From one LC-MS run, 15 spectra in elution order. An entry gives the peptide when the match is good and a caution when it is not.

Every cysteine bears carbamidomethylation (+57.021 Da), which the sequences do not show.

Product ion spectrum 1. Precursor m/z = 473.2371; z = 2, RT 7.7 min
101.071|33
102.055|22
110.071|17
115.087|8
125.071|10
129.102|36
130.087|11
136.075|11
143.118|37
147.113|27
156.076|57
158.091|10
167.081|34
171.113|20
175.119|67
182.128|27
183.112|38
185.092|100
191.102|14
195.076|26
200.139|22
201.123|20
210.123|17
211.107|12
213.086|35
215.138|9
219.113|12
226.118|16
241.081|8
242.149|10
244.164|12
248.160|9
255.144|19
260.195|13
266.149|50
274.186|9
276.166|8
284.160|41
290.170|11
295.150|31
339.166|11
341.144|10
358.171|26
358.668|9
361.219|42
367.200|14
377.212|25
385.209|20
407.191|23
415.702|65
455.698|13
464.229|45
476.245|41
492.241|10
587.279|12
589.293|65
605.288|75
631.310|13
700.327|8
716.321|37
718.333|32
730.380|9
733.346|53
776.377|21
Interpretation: QVEPDTTR
Match confidence: 99%
Elemental formula: C38H64N12O16
Monoisotopic mass: 944.4563 Da
Marked peaks: 175.119 y1, 276.166 y2, 377.212 y3, 492.241 y4, 589.293 y5, 295.150 y5^2, 718.333 y6, 158.091 y1-17, 700.327 y6-18, 210.123 b2-18, 211.107 b2-17, 339.166 b3-18, 101.071 a1, 200.139 a2, 464.229 precursor-18^2, 102.055 Imm-E

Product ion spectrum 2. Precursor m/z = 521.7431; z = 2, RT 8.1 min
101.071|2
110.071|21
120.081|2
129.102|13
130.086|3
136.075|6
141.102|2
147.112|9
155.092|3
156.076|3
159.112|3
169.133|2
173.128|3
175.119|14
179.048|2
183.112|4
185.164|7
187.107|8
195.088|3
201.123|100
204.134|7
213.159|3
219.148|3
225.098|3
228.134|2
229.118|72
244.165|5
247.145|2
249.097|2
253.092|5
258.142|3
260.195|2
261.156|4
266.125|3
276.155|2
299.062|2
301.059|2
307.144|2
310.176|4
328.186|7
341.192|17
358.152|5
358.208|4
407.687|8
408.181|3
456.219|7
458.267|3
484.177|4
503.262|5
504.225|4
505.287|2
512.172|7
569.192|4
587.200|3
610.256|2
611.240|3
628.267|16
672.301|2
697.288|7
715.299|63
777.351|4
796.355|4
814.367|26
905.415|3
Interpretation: DLVSGDDHGK
Match confidence: 99%
Elemental formula: C42H67N13O18
Monoisotopic mass: 1041.4727 Da
Marked peaks: 147.112 y1, 204.134 y2, 341.192 y3, 456.219 y4, 628.267 y6, 715.299 y7, 358.152 y7^2, 814.367 y8, 407.687 y8^2, 229.118 b2, 328.186 b3, 129.102 y1-18, 130.086 y1-17, 187.107 y2-17, 610.256 y6-18, 611.240 y6-17, 697.288 y7-18, 796.355 y8-18, 310.176 b3-18, 201.123 a2, 185.164 LV-28 internal, 195.088 HG internal, 213.159 LV internal, 225.098 DH-28 internal, 253.092 DH internal, 110.071 Imm-H

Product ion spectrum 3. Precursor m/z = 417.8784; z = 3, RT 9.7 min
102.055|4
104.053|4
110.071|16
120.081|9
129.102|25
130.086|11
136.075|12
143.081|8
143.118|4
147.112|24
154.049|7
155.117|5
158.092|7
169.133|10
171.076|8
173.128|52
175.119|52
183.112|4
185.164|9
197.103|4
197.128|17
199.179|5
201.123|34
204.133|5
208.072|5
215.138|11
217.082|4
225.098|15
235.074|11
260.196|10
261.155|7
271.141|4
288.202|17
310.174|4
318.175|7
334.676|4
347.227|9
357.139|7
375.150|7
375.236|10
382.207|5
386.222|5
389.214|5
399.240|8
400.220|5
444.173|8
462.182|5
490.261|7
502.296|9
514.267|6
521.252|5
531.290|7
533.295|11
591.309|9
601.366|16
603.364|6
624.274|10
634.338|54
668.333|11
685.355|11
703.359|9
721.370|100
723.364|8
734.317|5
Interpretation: SHPVYHGLADR
Match confidence: 90%
Elemental formula: C55H82N18O16
Monoisotopic mass: 1250.6156 Da
Marked peaks: 175.119 y1, 531.290 y5, 334.676 y6^2, 514.267 y9^2, 225.098 b2, 158.092 y1-17, 197.103 a2, 110.071 Imm-H, 136.075 Imm-Y

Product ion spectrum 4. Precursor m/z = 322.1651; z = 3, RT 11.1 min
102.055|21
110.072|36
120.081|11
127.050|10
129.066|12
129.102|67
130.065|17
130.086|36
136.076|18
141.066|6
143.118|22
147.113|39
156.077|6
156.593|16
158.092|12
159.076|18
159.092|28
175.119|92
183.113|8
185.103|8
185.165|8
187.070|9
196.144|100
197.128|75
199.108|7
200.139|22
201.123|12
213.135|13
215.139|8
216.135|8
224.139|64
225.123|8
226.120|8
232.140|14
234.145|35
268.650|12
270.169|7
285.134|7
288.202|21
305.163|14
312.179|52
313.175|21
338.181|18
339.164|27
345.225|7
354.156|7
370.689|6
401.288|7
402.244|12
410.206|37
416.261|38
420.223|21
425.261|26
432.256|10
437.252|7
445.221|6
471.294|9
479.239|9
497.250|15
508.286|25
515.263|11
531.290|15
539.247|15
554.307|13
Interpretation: [Gln->pyro-Glu]-QLDAEIHR
Match confidence: 99%
Elemental formula: C41H65N13O14
Monoisotopic mass: 963.4774 Da
Marked peaks: 175.119 y1, 312.179 y2, 156.593 y2^2, 425.261 y3, 213.135 y3^2, 554.307 y4, 313.175 y5^2, 370.689 y6^2, 225.123 b2, 158.092 y1-17, 268.650 y4-18^2, 197.128 a2, 102.055 Imm-E, 110.072 Imm-H

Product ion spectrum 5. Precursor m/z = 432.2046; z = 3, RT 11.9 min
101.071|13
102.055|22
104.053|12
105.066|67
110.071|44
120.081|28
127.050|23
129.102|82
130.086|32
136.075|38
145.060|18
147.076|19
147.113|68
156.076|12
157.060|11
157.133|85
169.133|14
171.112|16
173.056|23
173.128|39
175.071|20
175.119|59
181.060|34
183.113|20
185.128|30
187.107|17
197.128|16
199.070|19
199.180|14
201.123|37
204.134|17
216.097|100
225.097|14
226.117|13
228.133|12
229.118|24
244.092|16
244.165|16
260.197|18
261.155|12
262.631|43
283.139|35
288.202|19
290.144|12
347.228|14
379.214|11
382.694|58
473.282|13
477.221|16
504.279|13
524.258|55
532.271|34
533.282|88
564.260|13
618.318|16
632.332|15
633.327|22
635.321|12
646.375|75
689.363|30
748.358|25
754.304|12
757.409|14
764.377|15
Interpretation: ALINEDDPHDR
Match confidence: 99%
Elemental formula: C53H83N17O21
Monoisotopic mass: 1293.5949 Da
Marked peaks: 175.119 y1, 290.144 y2, 524.258 y4, 262.631 y4^2, 754.304 y6, 185.128 b2, 157.133 a2, 102.055 Imm-E, 110.071 Imm-H

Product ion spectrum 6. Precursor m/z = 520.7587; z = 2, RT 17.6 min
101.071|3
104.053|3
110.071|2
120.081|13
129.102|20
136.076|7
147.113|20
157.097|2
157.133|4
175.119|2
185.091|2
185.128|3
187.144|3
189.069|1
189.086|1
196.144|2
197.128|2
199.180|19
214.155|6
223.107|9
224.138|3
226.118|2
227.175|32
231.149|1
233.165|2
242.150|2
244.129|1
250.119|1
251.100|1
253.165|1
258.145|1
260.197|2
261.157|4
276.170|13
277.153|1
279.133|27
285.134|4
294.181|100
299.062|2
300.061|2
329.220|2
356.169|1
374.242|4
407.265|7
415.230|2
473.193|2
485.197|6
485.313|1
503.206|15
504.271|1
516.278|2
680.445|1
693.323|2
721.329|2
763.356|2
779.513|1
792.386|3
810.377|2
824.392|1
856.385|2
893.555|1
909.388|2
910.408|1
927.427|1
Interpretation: LAYTDMAQK
Match confidence: 90%
Elemental formula: C45H73N11O15S
Monoisotopic mass: 1039.5008 Da
Marked peaks: 147.113 y1, 693.323 y6, 856.385 y7, 927.427 y8, 185.128 b2, 129.102 y1-18, 258.145 y2-17, 157.133 a2, 101.071 Imm-Q, 104.053 Imm-M, 136.076 Imm-Y

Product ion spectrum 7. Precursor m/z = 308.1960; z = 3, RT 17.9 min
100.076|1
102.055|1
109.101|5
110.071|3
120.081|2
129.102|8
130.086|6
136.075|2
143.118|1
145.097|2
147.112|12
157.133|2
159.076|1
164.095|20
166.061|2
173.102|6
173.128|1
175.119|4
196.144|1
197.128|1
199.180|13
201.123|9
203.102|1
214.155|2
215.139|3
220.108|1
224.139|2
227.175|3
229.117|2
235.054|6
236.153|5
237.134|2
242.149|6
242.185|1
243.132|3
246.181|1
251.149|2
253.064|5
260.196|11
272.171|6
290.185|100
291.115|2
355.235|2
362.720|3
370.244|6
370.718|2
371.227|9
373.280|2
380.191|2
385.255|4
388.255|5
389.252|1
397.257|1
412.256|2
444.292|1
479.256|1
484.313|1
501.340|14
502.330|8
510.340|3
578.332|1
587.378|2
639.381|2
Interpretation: VVHLEVVK
Match confidence: 90%
Elemental formula: C43H75N11O11
Monoisotopic mass: 921.5648 Da
Marked peaks: 147.112 y1, 246.181 y2, 173.128 y3^2, 587.378 y5, 362.720 y6^2, 242.149 y6^3, 412.256 y7^2, 578.332 b5, 129.102 y1-18, 130.086 y1-17, 102.055 Imm-E, 110.071 Imm-H

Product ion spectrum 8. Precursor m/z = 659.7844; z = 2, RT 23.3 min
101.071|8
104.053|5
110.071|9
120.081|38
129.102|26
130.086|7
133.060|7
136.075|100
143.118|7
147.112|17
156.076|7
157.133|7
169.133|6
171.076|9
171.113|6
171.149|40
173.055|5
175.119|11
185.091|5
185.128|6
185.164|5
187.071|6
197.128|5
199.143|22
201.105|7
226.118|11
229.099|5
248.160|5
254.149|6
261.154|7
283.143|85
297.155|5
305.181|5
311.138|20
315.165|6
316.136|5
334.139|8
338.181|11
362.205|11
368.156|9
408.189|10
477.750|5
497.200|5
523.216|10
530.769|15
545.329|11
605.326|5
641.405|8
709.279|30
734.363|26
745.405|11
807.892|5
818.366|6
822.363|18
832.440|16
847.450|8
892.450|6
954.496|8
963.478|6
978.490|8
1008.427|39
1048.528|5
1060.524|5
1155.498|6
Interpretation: YFGEIGEDCTK
Match confidence: 99%
Elemental formula: C57H83N13O21S
Monoisotopic mass: 1317.5547 Da
Marked peaks: 147.112 y1, 248.160 y2, 408.189 y3, 523.216 y4, 709.279 y6, 822.363 y7, 1008.427 y9, 1155.498 y10, 311.138 b2, 368.156 b3, 497.200 b4, 129.102 y1-18, 130.086 y1-17, 283.143 a2, 143.118 IG-28 internal, 171.113 IG internal, 187.071 GE internal, 334.139 FGE internal, 120.081 Imm-F, 136.075 Imm-Y

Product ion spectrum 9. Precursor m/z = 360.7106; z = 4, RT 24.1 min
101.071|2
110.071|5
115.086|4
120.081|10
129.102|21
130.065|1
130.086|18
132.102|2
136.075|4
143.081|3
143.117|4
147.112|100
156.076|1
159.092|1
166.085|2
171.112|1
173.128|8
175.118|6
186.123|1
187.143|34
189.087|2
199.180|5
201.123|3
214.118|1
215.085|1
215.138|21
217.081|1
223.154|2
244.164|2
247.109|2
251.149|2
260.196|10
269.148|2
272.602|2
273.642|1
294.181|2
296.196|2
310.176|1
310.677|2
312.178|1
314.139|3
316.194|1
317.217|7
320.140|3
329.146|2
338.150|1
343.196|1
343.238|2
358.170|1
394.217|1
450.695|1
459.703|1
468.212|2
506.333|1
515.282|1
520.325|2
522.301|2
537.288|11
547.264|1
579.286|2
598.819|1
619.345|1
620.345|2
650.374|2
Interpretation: LIQNALHIPQHR
Match confidence: 90%
Elemental formula: C64H106N22O16
Monoisotopic mass: 1438.8157 Da
Marked peaks: 175.118 y1, 312.178 y2, 537.288 y4, 269.148 y4^2, 650.374 y5, 394.217 y6^2, 598.819 y10-17^2, 522.301 b5-18, 199.180 a2, 101.071 Imm-Q, 110.071 Imm-H

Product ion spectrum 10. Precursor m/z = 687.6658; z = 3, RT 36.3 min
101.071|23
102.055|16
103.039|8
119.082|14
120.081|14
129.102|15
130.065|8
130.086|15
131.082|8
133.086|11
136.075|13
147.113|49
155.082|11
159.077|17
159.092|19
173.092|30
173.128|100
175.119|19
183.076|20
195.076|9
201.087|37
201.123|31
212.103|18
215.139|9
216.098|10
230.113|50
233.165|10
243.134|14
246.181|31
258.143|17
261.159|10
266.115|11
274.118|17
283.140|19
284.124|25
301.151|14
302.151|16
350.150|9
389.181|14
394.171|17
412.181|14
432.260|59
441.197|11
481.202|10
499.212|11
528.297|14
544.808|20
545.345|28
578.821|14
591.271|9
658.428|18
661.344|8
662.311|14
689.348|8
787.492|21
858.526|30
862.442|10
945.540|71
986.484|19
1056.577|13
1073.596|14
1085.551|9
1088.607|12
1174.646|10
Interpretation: SIGASWSDTAVQATCTHLR
Match confidence: 90%
Elemental formula: C86H137N27O30S
Monoisotopic mass: 2059.9745 Da
Marked peaks: 175.119 y1, 986.484 y8, 1085.551 y9, 201.123 b2, 258.143 b3, 173.128 a2, 101.071 Imm-Q, 159.092 Imm-W
Apparently also in the isolation window: EATQSAEIIWVK/2 at m/z 687.87, with 147.113 y1, 201.087 b2, 246.181 y2, 432.260 y3, 545.345 y4, 658.428 y5, 945.540 y8, 1073.596 y9, 1174.646 y10

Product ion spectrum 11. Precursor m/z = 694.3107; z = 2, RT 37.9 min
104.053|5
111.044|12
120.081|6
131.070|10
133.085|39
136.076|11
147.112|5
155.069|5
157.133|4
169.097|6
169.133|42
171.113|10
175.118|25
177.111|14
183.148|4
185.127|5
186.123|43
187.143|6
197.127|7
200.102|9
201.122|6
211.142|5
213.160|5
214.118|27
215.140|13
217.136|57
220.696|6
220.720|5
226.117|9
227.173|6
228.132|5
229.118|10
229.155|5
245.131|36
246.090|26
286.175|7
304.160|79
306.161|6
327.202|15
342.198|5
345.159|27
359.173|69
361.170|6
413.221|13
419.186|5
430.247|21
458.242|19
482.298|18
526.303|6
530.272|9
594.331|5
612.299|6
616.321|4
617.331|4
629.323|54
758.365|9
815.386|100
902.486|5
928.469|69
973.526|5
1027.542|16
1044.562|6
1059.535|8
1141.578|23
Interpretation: TPVQCYADFMR
Match confidence: 60%
Alternatives: another sequence or form [40%]
Marked peaks: 175.118 y1, 306.161 y2, 171.113 a2, 104.053 Imm-M, 120.081 Imm-F, 136.076 Imm-Y
Apparently also in the isolation window: IMNVLGEPIDER/2 at m/z 693.36, with 245.131 b2, 304.160 y2, 359.173 b3, 419.186 y3, 458.242 b4, 629.323 y5, 758.365 y6, 815.386 y7, 928.469 y8, 1027.542 y9, 1141.578 y10

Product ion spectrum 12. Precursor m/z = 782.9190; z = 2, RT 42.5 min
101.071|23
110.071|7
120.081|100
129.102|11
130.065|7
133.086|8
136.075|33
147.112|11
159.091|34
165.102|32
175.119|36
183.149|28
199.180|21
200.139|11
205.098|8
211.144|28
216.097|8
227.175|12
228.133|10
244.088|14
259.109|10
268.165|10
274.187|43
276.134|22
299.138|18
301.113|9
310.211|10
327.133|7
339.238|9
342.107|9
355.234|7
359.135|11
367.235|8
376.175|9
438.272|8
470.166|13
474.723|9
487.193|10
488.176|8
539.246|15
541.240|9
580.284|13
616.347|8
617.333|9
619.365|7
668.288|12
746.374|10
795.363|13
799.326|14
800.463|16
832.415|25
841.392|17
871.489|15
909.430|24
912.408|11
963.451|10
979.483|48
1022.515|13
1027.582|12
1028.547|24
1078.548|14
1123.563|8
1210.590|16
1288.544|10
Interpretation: LLQSTIYEVDLDR
Match confidence: 99%
Elemental formula: C69H113N17O24
Monoisotopic mass: 1563.8144 Da
Marked peaks: 175.119 y1, 746.374 y6, 909.430 y7, 1022.515 y8, 1123.563 y9, 1210.590 y10, 227.175 b2, 355.234 b3, 199.180 a2, 101.071 Imm-Q, 136.075 Imm-Y
Apparently also in the isolation window: WGDQVFSENLDVR/2 at m/z 782.87, with 274.187 y2, 359.135 b3, 487.193 b4, 832.415 y7, 979.483 y8, 1078.548 y9

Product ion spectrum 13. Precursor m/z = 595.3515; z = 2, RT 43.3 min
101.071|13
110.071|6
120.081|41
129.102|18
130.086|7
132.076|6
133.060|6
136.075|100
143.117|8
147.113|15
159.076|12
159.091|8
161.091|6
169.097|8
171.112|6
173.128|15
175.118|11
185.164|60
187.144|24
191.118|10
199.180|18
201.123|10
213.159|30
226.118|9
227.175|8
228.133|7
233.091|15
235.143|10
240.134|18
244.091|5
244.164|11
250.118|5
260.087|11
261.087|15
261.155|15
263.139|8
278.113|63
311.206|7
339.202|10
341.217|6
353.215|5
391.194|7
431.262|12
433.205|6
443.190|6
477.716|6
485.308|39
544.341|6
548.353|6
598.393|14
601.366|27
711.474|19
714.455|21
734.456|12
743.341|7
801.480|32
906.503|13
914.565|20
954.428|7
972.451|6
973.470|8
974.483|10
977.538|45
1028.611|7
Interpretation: LVAGDSVIFIR
Match confidence: 99%
Elemental formula: C55H92N14O15
Monoisotopic mass: 1188.6867 Da
Marked peaks: 175.118 y1, 548.353 y4, 734.456 y6, 906.503 y8, 977.538 y9, 213.159 b2, 341.217 b4, 185.164 a2, 228.133 VAG internal, 244.091 AGD internal, 260.087 GDS internal, 120.081 Imm-F

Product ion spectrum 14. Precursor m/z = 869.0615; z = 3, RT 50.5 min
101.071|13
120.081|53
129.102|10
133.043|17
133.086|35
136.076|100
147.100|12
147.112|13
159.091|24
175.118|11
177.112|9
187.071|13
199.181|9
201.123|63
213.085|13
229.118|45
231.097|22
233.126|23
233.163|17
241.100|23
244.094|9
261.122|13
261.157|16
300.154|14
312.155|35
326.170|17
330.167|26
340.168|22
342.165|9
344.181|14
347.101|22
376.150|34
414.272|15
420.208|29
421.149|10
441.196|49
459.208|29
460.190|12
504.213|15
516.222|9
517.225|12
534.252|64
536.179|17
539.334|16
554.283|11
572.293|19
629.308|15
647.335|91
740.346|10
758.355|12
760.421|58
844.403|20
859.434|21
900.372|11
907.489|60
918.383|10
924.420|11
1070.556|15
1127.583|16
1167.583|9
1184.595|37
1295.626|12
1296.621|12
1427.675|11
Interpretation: DLTELGECPYDQGGYFIINGSEK
Match confidence: 99%
Elemental formula: C114H169N27O41S
Monoisotopic mass: 2604.1690 Da
Marked peaks: 147.112 y1, 420.208 y4, 534.252 y5, 647.335 y6, 760.421 y7, 907.489 y8, 1070.556 y9, 1127.583 y10, 1184.595 y11, 1427.675 y13, 844.403 y15^2, 924.420 y16^2, 229.118 b2, 330.167 b3, 459.208 b4, 572.293 b5, 629.308 b6, 758.355 b7, 918.383 b8, 129.102 y1-18, 517.225 y5-17, 1295.626 y12-17, 312.155 b3-18, 441.196 b4-18, 554.283 b5-18, 740.346 b7-18, 900.372 b8-18, 201.123 a2, 187.071 GE internal, 213.085 TE-18 internal, 231.097 TE internal, 233.126 PY-28 internal, 244.094 DQ internal, 261.122 PY internal, 300.154 ELG internal, 326.170 LTE-18 internal, 344.181 LTE internal, 347.101 GEC internal, 376.150 PYD internal, 536.179 CPYD internal, 101.071 Imm-Q, 120.081 Imm-F, 133.043 Imm-C(cam), 136.076 Imm-Y, 1296.621 y12-17 iso1

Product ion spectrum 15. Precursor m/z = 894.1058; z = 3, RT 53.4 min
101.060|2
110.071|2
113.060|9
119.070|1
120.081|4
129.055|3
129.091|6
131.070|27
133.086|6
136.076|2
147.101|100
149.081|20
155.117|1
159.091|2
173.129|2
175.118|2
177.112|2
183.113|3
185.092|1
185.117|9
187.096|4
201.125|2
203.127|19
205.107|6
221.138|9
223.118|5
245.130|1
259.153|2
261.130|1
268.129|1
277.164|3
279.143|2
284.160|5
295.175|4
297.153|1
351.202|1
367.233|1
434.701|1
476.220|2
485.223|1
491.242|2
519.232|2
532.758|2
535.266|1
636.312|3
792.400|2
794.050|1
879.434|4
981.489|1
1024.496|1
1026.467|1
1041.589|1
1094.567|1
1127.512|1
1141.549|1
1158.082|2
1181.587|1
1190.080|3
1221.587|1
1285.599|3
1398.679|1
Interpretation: LSTPSFGDLNHLISATM[Oxidation]SGVTCSLR
Match confidence: 90%
Elemental formula: C113H186N32O39S2
Monoisotopic mass: 2679.2996 Da
Marked peaks: 175.118 y1, 535.266 y4, 636.312 y5, 792.400 y7, 879.434 y8, 1026.467 y9, 1127.512 y10, 1285.599 y12, 1398.679 y13, 1024.496 y19^2, 1141.549 y21^2, 1190.080 y22^2, 201.125 b2, 1221.587 y12-64, 1158.082 y22-64^2, 183.113 b2-18, 284.160 b3-18, 173.129 a2, 110.071 Imm-H, 120.081 Imm-F

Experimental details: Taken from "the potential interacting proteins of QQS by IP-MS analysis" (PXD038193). Sample from Arabidopsis thaliana. Sample conditions: material: anthers; time: flower stage 12-15; genotype: QQS overexpression (35S:QQS-GFP); extract: anti-GFP immunoprecipitation. enzyme=trypsin. Fragmentation was carried out by HCD, with LTQ as the instrument.